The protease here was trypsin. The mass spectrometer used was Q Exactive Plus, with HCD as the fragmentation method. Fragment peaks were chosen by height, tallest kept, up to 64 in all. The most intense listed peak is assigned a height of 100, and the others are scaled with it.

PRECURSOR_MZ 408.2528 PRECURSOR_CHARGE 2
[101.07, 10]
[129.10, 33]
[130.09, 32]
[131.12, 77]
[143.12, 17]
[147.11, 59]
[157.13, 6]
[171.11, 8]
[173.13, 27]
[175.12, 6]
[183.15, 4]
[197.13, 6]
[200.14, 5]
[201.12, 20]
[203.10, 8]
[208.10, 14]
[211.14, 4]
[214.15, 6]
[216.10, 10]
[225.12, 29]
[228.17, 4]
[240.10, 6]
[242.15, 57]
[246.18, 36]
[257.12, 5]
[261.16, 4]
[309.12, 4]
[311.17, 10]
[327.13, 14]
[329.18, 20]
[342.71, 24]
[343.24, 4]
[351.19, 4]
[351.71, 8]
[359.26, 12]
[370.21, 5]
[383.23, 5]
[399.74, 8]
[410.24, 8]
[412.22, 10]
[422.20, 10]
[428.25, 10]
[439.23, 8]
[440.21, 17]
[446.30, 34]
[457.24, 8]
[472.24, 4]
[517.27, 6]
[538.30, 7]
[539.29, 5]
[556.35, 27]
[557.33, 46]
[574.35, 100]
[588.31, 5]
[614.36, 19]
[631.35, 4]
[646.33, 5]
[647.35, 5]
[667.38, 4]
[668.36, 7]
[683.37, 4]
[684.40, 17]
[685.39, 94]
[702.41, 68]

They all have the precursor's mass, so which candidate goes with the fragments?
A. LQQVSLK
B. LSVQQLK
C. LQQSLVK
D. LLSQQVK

Option C: LQQSLVK.

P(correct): 99%
Labelled peaks:
- 101.07: imm(Q)
- 129.10: y1-H2O
- 130.09: y1-NH3
- 147.11: y1
- 173.13: internal SL-CO
- 201.12: internal SL
- 214.15: a2
- 216.10: internal QS
- 225.12: b2-NH3
- 228.17: y2-H2O
- 242.15: b2
- 246.18: y2
- 257.12: internal QQ
- 311.17: internal QSL-H2O
- 329.18: internal QSL
- 342.71: y6-H2O²⁺
- 351.71: y6²⁺
- 359.26: y3
- 370.21: b3
- 399.74: parent-NH3²⁺
- 428.25: internal QSLV
- 439.23: b4-H2O
- 440.21: b4-NH3
- 446.30: y4
- 457.24: b4
- 556.35: y5-H2O
- 557.33: y5-NH3
- 574.35: y5
- 684.40: y6-H2O
- 685.39: y6-NH3
- 702.41: y6